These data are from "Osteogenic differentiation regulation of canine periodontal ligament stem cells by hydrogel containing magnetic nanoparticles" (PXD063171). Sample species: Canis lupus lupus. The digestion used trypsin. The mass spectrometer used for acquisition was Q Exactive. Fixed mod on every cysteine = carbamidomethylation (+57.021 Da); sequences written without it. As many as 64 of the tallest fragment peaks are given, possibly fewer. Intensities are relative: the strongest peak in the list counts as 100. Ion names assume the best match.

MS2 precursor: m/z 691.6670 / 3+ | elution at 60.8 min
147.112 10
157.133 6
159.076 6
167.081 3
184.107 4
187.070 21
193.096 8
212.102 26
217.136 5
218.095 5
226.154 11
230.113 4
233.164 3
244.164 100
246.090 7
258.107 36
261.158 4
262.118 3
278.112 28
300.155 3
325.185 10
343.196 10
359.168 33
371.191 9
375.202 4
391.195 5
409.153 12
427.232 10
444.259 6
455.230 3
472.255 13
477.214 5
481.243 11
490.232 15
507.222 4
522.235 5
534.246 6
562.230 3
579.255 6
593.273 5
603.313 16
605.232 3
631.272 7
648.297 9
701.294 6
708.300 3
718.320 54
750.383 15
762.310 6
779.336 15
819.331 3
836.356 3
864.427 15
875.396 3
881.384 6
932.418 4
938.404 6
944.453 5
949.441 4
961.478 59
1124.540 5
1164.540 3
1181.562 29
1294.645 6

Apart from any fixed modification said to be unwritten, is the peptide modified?
No.

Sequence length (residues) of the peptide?
A total of 18 residues.

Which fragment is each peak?
y1 at 147.112 | a2 at 159.076 | internal PN-CO at 184.107 | b2 at 187.070 | internal PN at 212.102 | internal NM-CO at 218.095 | y2-H2O at 226.154 | a3 at 230.113 | internal FI-CO at 233.164 | y2 at 244.164 | internal NM at 246.090 | b3 at 258.107 | internal FI at 261.158 | internal NF at 262.118 | internal YN at 278.112 | internal DAI at 300.155 | a4 at 343.196 | internal PNF at 359.168 | b4 at 371.191 | internal NFI at 375.202 | internal IYN at 391.195 | internal YNM at 409.153 | internal PNFI at 472.255 | y8++ at 481.243 | y4 at 490.232 | internal FIMD at 507.222 | internal IYNM at 522.235 | y5 at 603.313 | b6-NH3 at 631.272 | b6 at 648.297 | internal PNFIMD at 718.320 | y6 at 750.383 | b7-NH3 at 762.310 | b7 at 779.336 | y7 at 864.427 | b8-NH3 at 875.396 | b9-NH3 at 932.418 | y8-NH3 at 944.453 | b9 at 949.441 | y8 at 961.478 | y9 at 1124.540 | y10-NH3 at 1164.540 | y10 at 1181.562 | y11 at 1294.645

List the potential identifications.
#1 ADAIYNMIGYPNFIMDPK (prob. 0.98)

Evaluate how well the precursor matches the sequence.
The calculated value is m/z 691.6655, and the resulting error is +2.1 ppm.

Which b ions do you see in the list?
b2, b3, b4, b6, b7 and b9.

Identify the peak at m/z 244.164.
Peak at m/z 244.164, assigned y2: the last 2 residues (PK), charge 1+.